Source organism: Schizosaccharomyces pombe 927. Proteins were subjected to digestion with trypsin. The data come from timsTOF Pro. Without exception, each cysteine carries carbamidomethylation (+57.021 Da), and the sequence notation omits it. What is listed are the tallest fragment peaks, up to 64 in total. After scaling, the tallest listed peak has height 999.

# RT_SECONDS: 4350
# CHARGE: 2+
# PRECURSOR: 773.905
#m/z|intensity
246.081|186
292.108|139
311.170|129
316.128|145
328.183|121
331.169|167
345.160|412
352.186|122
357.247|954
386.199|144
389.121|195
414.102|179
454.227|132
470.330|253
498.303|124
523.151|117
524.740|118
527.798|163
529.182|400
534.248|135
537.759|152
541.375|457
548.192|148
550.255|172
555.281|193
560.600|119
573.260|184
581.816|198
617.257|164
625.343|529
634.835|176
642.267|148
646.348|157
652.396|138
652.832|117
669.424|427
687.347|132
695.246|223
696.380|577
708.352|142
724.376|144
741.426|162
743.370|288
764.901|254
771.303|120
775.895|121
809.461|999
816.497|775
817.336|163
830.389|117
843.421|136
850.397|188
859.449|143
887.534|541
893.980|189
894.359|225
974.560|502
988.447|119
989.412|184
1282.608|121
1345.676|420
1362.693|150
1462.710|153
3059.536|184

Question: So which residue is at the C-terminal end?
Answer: Lysine, K.

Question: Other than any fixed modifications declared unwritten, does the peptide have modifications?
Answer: No modification to report.

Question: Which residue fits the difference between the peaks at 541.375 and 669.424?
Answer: Delta = 128.049; match: glutamine (Q) (residue mass 128.059).

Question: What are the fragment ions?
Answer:
357.247,y3
470.330,y4
541.375,y5
669.424,y6
816.497,y7
887.534,y8
974.560,y9
1362.693,y12
345.160,b3
652.396,y6-NH3
1345.676,y12-NH3
642.267,b6-H2O
988.447,b9-H2O
989.412,b9-NH3
764.901,prec-H2O²⁺
389.121,int CNN

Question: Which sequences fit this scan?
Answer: ALCNNSAFQALPIK (0.99)

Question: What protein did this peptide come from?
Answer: Uncharacterized FAD-binding protein C1783.01 (SPAC1783.01, Q9US28), residues 93 to 106.

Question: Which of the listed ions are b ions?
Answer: b3.

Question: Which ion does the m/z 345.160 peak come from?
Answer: The annotation at m/z 345.160 is b3, which stands for the first 3 residues (ALC), charge 1+.

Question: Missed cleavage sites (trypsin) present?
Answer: There are none.